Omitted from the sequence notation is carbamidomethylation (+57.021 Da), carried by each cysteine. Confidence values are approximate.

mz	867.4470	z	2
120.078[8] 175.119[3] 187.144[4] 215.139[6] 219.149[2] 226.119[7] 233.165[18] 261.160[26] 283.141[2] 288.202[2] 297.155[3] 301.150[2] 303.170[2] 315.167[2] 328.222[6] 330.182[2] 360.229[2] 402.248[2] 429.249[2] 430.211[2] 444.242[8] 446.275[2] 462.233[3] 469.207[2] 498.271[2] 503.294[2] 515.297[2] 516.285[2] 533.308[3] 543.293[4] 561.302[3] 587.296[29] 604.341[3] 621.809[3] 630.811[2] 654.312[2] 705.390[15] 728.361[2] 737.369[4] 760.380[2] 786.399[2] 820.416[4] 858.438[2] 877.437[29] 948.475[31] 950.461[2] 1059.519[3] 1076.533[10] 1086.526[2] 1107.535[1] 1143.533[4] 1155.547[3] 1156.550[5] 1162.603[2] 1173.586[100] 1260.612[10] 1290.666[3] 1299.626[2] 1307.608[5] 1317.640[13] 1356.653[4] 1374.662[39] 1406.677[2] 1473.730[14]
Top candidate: LFVGGSPQAGDTTTNLR (confident)
Elemental formula: C74H120N22O26 | Calculated monoisotopic mass: 1732.8744 Da | Mass error: +2.9 ppm | Intensity explained: 82% | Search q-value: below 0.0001 | From protein: DUF7909 domain-containing protein (SMACR_04685, A0A8S8ZVD0) | Organism: Sordaria macrospora | Observed mass: 1732.879 Da | Stretches of unproven order: L1-F2
Annotated peaks:
ion	m/z
y1	175.12
y2	288.20
y3	402.25
y4	503.29
y5	604.34
y6	705.39
y7	820.42
y8	877.44
y9	948.48
y10	1076.53
y11	1173.59
y11++	587.30
y12	1260.61
y12++	630.81
y13	1317.64
y14	1374.66
y15	1473.73
y15++	737.37
b2	261.16
b3	360.23
b6	561.30
y11-NH3	1156.55
y12-H2O++	621.81
y13-H2O	1299.63
y14-H2O	1356.65
y15-H2O++	728.36
b6-H2O	543.29
a2	233.17
a6	533.31
prec-H2O++	858.44
int(PQ)	226.12
int(PQA)	297.16
int(VGGS)	301.15
int(PQAGD)	469.21

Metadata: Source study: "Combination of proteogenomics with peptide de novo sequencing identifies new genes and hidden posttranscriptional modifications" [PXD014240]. The sample derives from Sordaria macrospora. Sample details: strain: R19027 (wild type); genotype: wild type; genome: PRJNA391581; material: mycelium; time: 7 days; medium: BMM liquid medium; method: trypsin digestion, pH 8. Digestion enzyme: trypsin.